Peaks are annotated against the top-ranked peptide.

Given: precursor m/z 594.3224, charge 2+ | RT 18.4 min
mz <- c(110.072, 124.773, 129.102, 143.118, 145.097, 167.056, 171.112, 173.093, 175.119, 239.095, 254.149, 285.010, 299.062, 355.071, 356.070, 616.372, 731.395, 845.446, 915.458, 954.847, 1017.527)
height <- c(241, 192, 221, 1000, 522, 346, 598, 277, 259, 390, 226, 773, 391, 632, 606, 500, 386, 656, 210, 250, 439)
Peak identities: 175.119 y1 +R, 616.372 y6, 731.395 y7 +D, 845.446 y8 +N, 1017.527 y10 +TA, 171.112 b2 +AV, 254.149 b3-H2O, 143.118 a2, 145.097 internal-TA-CO, 173.093 internal-TA
Best match: AVTANDSAAIVR
Estimated confidence: high
Alternatives: none
Chemical formula: C49H86N16O18; Monoisotopic mass: 1186.6306 Da; Precursor error: -0.3 ppm; Neutral mass: 1186.630 Da

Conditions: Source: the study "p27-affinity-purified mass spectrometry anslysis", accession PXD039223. Experimental condition: organism: Homo sapiens; strain: HEK293T; material: cells; genotype: overexpression of Flag-tagged p27 (CDKN1B); treatment: IgG control immunoprecipitation; extract: immunoprecipitate. The sample was digested using trypsin. Instrument used: Q Exactive HF. Fragmentation used: HCD.